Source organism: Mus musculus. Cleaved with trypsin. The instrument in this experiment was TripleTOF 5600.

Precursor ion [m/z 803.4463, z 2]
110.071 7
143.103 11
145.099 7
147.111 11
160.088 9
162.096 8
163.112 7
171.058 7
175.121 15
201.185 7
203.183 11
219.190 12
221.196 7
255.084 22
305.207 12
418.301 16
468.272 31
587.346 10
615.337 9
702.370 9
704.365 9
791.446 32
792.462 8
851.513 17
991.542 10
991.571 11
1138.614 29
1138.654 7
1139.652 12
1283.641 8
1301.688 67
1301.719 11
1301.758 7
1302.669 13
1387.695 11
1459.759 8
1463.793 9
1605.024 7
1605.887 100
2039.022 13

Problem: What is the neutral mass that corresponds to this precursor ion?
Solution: The m/z less the proton mass (1.00728), all multiplied by 2, is 1604.878 Da.

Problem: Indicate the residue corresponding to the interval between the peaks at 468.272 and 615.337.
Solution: It works out to 147.065, which fits phenylalanine (F) (residue mass 147.068).

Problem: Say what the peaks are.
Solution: [(175.121, "y1 +R"), (791.446, "y7"), (991.542, "y9 +SL"), (1138.614, "y10 +F"), (468.272, "b1 +[iTRAQ8plex]-Y"), (615.337, "b2 +F"), (702.370, "b3 +S"), (587.346, "a2"), (1605.887, "precursor")]

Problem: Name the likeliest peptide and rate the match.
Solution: {"[iTRAQ8plex]-YFSLPSVVFSR": 0.99}

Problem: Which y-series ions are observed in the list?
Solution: y1, y7, y9 and y10.